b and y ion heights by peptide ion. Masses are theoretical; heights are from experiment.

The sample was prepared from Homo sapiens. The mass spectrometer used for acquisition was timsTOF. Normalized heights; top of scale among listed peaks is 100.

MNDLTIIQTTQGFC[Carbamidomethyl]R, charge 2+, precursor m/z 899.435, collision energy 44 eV
361.1176 76 b3
474.2017 69 b4
539.2395 100 y4
575.2494 39 b5
667.2980 72 y5
768.3458 45 y6
801.4175 70 b7
869.3934 36 y7
997.4520 47 y8
1110.5360 19 y9

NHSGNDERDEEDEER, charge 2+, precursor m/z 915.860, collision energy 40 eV
304.1616 42 y2
433.2041 100 y3
548.2311 40 y4
625.2325 21 b6
677.2737 35 y5
806.3163 30 y6
1025.4031 17 b9
1321.5139 48 y10

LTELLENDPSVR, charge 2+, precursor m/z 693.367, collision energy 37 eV
344.1816 68 b3
457.2657 48 b4
458.2722 93 y4
573.2991 40 y5
687.3420 36 y6
816.3846 60 y7
929.4687 100 y8
1025.5150 65 b9
1042.5527 46 y9
1171.5953 72 y10
1272.6431 33 y11

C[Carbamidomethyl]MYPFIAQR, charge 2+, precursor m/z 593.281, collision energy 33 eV
374.2146 8 y3
487.2987 40 y4
634.3671 53 y5
731.4199 100 y6
894.4832 37 y7
1025.5237 70 y8

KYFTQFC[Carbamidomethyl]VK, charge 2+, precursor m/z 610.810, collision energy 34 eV
246.1812 51 y2
406.2119 38 y3
553.2803 50 y4
668.3402 61 b5
681.3389 100 y5
782.3865 49 y6
815.4086 15 b6
929.4550 63 y7
975.4393 54 b7
1092.5183 30 y8